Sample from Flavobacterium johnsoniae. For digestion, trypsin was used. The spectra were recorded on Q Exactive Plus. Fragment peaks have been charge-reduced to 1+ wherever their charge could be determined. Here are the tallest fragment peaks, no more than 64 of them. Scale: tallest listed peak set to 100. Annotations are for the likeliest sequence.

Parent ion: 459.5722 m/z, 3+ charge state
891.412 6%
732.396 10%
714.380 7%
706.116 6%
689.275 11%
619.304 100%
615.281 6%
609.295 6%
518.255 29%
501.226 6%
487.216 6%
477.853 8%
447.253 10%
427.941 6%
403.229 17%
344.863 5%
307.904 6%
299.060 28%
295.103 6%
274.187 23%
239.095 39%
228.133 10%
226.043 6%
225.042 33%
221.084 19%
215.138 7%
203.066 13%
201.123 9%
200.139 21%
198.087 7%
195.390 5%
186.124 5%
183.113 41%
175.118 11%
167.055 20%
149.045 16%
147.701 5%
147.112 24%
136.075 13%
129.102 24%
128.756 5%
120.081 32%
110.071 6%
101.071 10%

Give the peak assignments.
mz,ion
101.071,imm. Q
175.118,y1
200.139,a2
228.133,b2
274.187,y2
403.229,y3
501.226,y4-NH3
518.255,y4
619.304,y5
714.380,y6-H2O

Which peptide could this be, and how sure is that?
NLQSTTITDEVR
Chance of being right: 0.99

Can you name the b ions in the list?
b2.

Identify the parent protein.
Predicted pyrophosphatase or phosphodiesterase, AlkP superfamily (SAMN05444388_102662, A0A1M5JRF8), residues 129 to 140.